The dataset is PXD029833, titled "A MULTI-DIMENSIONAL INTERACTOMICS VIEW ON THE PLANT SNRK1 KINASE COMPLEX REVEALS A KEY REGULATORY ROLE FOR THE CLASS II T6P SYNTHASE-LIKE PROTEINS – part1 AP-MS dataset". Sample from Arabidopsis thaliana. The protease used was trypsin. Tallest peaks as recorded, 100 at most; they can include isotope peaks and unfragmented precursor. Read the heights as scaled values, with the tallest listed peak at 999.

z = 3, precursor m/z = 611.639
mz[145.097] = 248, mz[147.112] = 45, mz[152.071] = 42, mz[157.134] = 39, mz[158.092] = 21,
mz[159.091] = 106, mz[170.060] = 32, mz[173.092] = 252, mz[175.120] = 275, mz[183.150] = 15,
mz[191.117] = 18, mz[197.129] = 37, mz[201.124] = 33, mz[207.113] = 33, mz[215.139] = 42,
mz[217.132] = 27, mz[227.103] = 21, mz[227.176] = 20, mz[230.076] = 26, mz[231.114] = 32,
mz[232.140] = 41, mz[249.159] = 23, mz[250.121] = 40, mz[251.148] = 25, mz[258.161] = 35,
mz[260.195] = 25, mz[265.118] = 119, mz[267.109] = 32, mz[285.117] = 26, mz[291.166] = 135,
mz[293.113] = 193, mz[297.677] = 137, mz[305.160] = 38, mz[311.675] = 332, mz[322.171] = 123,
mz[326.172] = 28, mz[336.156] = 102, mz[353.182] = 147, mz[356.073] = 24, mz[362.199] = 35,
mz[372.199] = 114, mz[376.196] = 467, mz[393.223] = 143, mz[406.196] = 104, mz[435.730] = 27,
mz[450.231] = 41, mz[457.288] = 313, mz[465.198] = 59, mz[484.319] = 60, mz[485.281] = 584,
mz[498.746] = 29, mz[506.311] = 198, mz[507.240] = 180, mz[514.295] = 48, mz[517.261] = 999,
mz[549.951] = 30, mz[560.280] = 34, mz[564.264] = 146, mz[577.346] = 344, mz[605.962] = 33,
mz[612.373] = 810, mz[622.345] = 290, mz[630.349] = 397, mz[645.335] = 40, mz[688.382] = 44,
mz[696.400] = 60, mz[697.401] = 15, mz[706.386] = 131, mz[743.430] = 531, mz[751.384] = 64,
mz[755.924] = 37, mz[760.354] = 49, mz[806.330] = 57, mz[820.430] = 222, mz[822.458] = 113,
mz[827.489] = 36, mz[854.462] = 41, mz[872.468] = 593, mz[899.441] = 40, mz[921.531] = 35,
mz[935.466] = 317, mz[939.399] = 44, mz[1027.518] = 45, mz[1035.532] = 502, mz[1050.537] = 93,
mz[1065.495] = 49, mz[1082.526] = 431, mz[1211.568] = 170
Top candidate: RTNLHEFDNEALAFR (99%)
Modifications: none | Monoisotopic mass: 1831.8965 Da | Intensity explained: 41% | Backbone bonds with an ion: 11 of 14 | Protein match: SUPPRESSOR-OF-WHITE-APRICOT/SURP RNA-binding domain containing protein 1 (SWAP1, O49570) | Species: Arabidopsis thaliana | Precursor neutral mass: 1831.895 Da | Residues the ladder does not order: R1-N3, A13-F14
Annotation:
m/z 485.28: b4
m/z 376.20: b6^2
m/z 1082.53: y9
m/z 577.35: y5
m/z 311.68: b5^2
m/z 935.47: y8
m/z 457.29: a4
m/z 622.35: b5
m/z 175.12: y1
m/z 820.43: y7
m/z 506.31: y4
m/z 507.24: b8^2
m/z 1211.57: y10
m/z 564.26: b9^2
m/z 393.22: y3
m/z 706.39: y6
m/z 372.20: b3
m/z 751.38: b6
m/z 1065.50: y9-NH3
m/z 688.38: y6-H2O
m/z 305.16: y2-NH3
m/z 605.96: prec-NH3^3
m/z 267.11: int. HE
m/z 230.08: int. DN
m/z 251.15: int. LH
m/z 158.09: y1-NH3